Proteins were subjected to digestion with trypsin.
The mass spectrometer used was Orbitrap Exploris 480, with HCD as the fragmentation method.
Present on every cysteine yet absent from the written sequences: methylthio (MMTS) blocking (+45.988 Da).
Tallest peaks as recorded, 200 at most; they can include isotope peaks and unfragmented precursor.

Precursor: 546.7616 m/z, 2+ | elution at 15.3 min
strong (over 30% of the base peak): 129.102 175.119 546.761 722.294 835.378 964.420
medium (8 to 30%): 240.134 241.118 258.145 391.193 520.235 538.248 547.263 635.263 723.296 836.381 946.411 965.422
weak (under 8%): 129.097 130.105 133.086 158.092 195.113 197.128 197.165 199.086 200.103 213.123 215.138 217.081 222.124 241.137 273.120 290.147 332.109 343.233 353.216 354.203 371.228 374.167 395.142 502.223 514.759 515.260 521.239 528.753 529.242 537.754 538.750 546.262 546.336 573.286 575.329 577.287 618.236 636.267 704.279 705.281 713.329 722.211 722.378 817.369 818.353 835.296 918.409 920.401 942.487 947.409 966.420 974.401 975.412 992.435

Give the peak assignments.
175.119: y1 | 290.147: y2 | 391.193: y3 | 520.235: y4 | 635.263: y5 | 722.294: y6 | 835.378: y7 | 964.420: y8 | 258.145: b2 | 371.228: b3 | 573.286: b5 | 918.409: b8 | 158.092: y1-NH3 | 273.120: y2-NH3 | 374.167: y3-NH3 | 502.223: y4-H2O | 618.236: y5-NH3 | 704.279: y6-H2O | 817.369: y7-H2O | 818.353: y7-NH3 | 946.411: y8-H2O | 240.134: b2-H2O | 241.118: b2-NH3 | 353.216: b3-H2O | 354.203: b3-NH3 | 343.233: a3 | 537.754: precursor-H2O++ | 538.248: precursor-NH3++ | 546.761: precursor++ | 217.081: internal TD | 332.109: internal SDE | 241.137: b2-H2O 13C | 521.239: y4 13C | 538.750: precursor-NH3++ 13C | 547.263: precursor++ 13C | 636.267: y5 13C | 705.281: y6-H2O 13C | 723.296: y6 13C | 836.381: y7 13C | 947.409: y8-H2O 13C | 965.422: y8 13C | 966.420: y8 13C2

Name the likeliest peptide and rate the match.
KEISDETDR
Est. probability: 99%

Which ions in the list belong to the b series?
b2, b3, b5 and b8.

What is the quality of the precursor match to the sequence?
The deviation from the calculated m/z of 546.7620 is -0.8 ppm.

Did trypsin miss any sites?
Cleavage did not occur after K1; the total is 1.